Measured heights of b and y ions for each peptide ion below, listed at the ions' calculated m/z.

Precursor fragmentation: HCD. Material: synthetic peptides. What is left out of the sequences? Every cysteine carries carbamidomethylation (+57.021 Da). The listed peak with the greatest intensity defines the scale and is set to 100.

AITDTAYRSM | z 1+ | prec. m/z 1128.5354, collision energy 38
m/z 185.128 intensiteit 41 "b2" | m/z 237.090 intensiteit 9 "y2" | m/z 286.176 intensiteit 18 "b3" | m/z 393.191 intensiteit 15 "y3" | m/z 401.203 intensiteit 12 "b4" | m/z 502.251 intensiteit 18 "b5" | m/z 556.255 intensiteit 12 "y4" | m/z 573.288 intensiteit 12 "b6" | m/z 627.292 intensiteit 10 "y5" | m/z 728.340 intensiteit 100 "y6" |
m/z 892.452 intensiteit 11 "b8" | m/z 979.484 intensiteit 8 "b9"

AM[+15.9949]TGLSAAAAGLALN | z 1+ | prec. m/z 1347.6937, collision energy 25
m/z 317.182 intensiteit 6 "y3" | m/z 558.325 intensiteit 10 "y6" | m/z 577.265 intensiteit 7 "b6" | m/z 629.362 intensiteit 25 "y7" | m/z 648.302 intensiteit 17 "b7" | m/z 700.399 intensiteit 26 "y8" | m/z 719.339 intensiteit 34 "b8" | m/z 771.436 intensiteit 10 "y9" | m/z 790.376 intensiteit 63 "b9" | m/z 858.468 intensiteit 14 "y10" |
m/z 861.413 intensiteit 73 "b10" | m/z 918.435 intensiteit 55 "b11" | m/z 1031.519 intensiteit 94 "b12" | m/z 1102.556 intensiteit 100 "b13" | m/z 1215.640 intensiteit 49 "b14"

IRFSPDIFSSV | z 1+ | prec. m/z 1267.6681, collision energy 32
m/z 270.192 intensiteit 4 "b2" | m/z 417.261 intensiteit 4 "b3" | m/z 504.293 intensiteit 6 "b4" | m/z 716.373 intensiteit 100 "b6" | m/z 764.383 intensiteit 8 "y7" | m/z 976.525 intensiteit 3 "b8" | m/z 1150.589 intensiteit 5 "b10"

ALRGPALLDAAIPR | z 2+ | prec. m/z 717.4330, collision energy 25
m/z 175.119 intensiteit 6 "y1" | m/z 185.128 intensiteit 2 "b2" | m/z 272.172 intensiteit 14 "y2" | m/z 341.230 intensiteit 18 "b3" | m/z 385.256 intensiteit 2 "y3" | m/z 398.251 intensiteit 3 "b4" | m/z 456.293 intensiteit 1 "y4" | m/z 489.790 intensiteit 2 "b10++" | m/z 525.309 intensiteit 5 "b11++" | m/z 527.330 intensiteit 100 "y5" |
m/z 625.372 intensiteit 4 "y12++" | m/z 642.357 intensiteit 3 "y6" | m/z 755.441 intensiteit 4 "y7" | m/z 792.509 intensiteit 1 "b8" | m/z 907.536 intensiteit 67 "b9" | m/z 1036.615 intensiteit 6 "y10" | m/z 1049.610 intensiteit 6 "b11" | m/z 1093.636 intensiteit 16 "y11" | m/z 1162.694 intensiteit 12 "b12" | m/z 1259.747 intensiteit 2 "b13"

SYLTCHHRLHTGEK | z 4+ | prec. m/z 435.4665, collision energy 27
m/z 147.113 intensiteit 4 "y1" | m/z 251.103 intensiteit 11 "b2" | m/z 276.155 intensiteit 1 "y2" | m/z 326.514 intensiteit 1 "y8+++" | m/z 333.177 intensiteit 1 "y3" | m/z 364.187 intensiteit 1 "b3" | m/z 372.200 intensiteit 1 "y9+++" | m/z 420.738 intensiteit 3 "y7++" | m/z 425.544 intensiteit 5 "y10+++" | m/z 434.225 intensiteit 2 "y4" |
m/z 435.880 intensiteit 1 "b10+++" | m/z 459.226 intensiteit 29 "y11+++" | m/z 489.267 intensiteit 9 "y8++" | m/z 496.921 intensiteit 100 "y12+++" | m/z 551.276 intensiteit 11 "y13+++" | m/z 557.797 intensiteit 9 "y9++" | m/z 571.283 intensiteit 1 "y5" | m/z 637.812 intensiteit 15 "y10++" | m/z 688.336 intensiteit 23 "y11++" | m/z 744.878 intensiteit 2 "y12++" |
m/z 840.469 intensiteit 1 "y7" | m/z 977.528 intensiteit 1 "y8"

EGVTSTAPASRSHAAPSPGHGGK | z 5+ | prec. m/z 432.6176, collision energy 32
m/z 147.113 intensiteit 10 "y1" | m/z 187.071 intensiteit 19 "b2" | m/z 199.611 intensiteit 5 "y4++" | m/z 204.134 intensiteit 6 "y2" | m/z 261.156 intensiteit 20 "y3" | m/z 276.648 intensiteit 22 "y6++" | m/z 286.140 intensiteit 5 "b3" | m/z 320.164 intensiteit 4 "y7++" | m/z 368.690 intensiteit 56 "y8++" | m/z 398.215 intensiteit 18 "y4" |
m/z 404.209 intensiteit 8 "y9++" | m/z 455.236 intensiteit 18 "y5" | m/z 472.908 intensiteit 9 "y15+++" | m/z 505.259 intensiteit 64 "y16+++" | m/z 528.938 intensiteit 8 "y17+++" | m/z 529.267 intensiteit 5 "b11++" | m/z 552.289 intensiteit 100 "y6" | m/z 639.321 intensiteit 26 "y7" | m/z 673.340 intensiteit 9 "y14++" | m/z 708.858 intensiteit 21 "y15++" |
m/z 736.374 intensiteit 65 "y8" | m/z 757.385 intensiteit 37 "y16++" | m/z 792.903 intensiteit 5 "y17++" | m/z 807.411 intensiteit 13 "y9"